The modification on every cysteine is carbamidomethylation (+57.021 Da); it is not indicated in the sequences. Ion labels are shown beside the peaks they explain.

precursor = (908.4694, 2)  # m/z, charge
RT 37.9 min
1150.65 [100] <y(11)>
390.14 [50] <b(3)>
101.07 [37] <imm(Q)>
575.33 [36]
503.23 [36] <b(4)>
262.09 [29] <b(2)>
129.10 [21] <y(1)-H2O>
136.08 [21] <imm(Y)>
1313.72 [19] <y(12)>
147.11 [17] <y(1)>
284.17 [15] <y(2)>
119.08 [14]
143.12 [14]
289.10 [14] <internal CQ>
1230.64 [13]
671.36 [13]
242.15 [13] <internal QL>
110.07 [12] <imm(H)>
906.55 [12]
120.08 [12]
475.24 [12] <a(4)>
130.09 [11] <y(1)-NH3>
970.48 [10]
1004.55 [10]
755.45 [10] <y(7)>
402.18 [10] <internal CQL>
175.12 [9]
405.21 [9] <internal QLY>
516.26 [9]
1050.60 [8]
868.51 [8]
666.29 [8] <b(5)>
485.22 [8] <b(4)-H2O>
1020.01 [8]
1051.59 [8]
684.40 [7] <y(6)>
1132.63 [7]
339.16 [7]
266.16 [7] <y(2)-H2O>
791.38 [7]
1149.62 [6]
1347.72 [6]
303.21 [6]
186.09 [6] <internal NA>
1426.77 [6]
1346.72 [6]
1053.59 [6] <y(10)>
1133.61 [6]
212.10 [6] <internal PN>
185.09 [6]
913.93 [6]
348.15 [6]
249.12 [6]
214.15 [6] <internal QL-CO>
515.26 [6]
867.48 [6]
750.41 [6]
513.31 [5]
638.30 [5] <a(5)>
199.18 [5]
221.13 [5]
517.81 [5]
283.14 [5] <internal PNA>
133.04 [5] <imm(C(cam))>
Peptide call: TCQLYPNAIASTLVHK
Reliability: 99%
Chemical formula: C80H130N22O24S | Bond coverage: 9 of 15 | Source protein: Poly(A) polymerase alpha (PAPOLA, P51003) | Protein positions: 256-271 | Taxon: Homo sapiens | Order not shown by the fragments: T1-C2, N7-I9, S11-V14

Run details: Species: Homo sapiens. Sample conditions: run type: fraction series; strain: MHCC97H; material: cells; health: hepatocellular carcinoma; method: Q Exactive, data-dependent LC-MS/MS. Fragmentation technique: HCD.